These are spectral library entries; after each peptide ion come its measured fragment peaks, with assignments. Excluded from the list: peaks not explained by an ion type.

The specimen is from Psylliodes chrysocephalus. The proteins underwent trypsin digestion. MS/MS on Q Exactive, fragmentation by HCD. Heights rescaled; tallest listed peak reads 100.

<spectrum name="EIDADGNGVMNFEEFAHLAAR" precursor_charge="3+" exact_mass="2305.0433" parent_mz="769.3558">
<mass_to_charge>1435.678 1304.639 1287.613 1190.595 1043.527 1032.467 1025.512 1023.957 974.958 939.432 931.423 930.926 914.485 881.918 873.405 853.402 796.387 785.443 754.297 718.344 709.831 652.823 638.374 595.804 567.336 526.215 430.278 411.187 358.165 344.120 340.150 328.160 317.193 302.098 300.164 271.141 262.119 246.156 246.091 243.134 229.118 229.093 225.123 215.139 201.123 187.071 175.119 172.071 159.077</mass_to_charge>
<abundance>33 23 4 24 31 11 4 7 7 10 8 6 24 15 8 6 20 24 7 38 4 16 23 9 26 5 19 10 10 7 55 4 27 16 4 4 5 11 7 16 4 4 29 100 4 14 12 4 11</abundance>
<assignment>"y_12" "y_11" "y_11-NH3" "y_10" "y_9" "y_19^2" "y_9-H2O" "y_19-NH3^2" "y_18^2" "y_17^2" "y_17-NH3^2 iso1" "y_17-NH3^2" "y_8" "y_16^2" "y_16-NH3^2" "y_15^2" "y_14^2" "y_7" "b_8-H2O" "y_12^2" "y_12-NH3^2" "y_11^2" "y_6" "y_10^2" "y_5" "b_5-H2O" "y_4" "b_4-H2O" "b_3" "int DGNG" "b_3-H2O" "int GNGV" "y_3" "int DAD" "y_3-NH3" "int NGV" "int NF" "y_2" "int MN" "b_2" "int ID" "int GNG" "b_2-H2O" "a_2" "int ID-CO" "int DA" "y_1" "int GN" "int DA-CO"</assignment>
</spectrum>
Probability: 99%

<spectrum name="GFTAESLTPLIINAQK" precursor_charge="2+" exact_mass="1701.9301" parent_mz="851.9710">
<mass_to_charge>1397.794 1326.761 1197.720 1179.709 1110.690 997.604 896.556 879.535 842.972 807.388 789.378 688.329 686.422 622.391 593.252 573.335 551.353 506.221 478.228 460.254 437.310 425.277 377.181 359.170 346.208 324.228 306.145 302.134 288.135 275.170 258.144 211.144 205.097 201.087 177.102 173.092 147.113 145.097 129.102 120.081</mass_to_charge>
<abundance>6 17 38 4 20 65 100 7 5 7 9 7 11 6 6 33 4 9 6 34 4 5 8 22 8 9 28 12 27 5 5 5 15 7 14 9 8 6 7 16</abundance>
<assignment>"y_13" "y_12" "y_11" "y_11-H2O" "y_10" "y_9" "y_8" "y_8-NH3" "prec-H2O^2" "b_8" "b_8-H2O" "b_7-H2O" "y_6" "int PLIINA" "b_6" "y_5" "int PLIIN" "b_5" "a_5" "y_4" "int PLII" "int LTPL" "b_4" "b_4-H2O" "y_3" "int PLI" "b_3" "int TAE" "b_3-H2O" "y_2" "y_2-NH3" "int PL" "b_2" "int AE" "a_2" "int TA" "y_1" "int TA-CO" "y_1-H2O" "immonium F"</assignment>
</spectrum>
Probability: 99%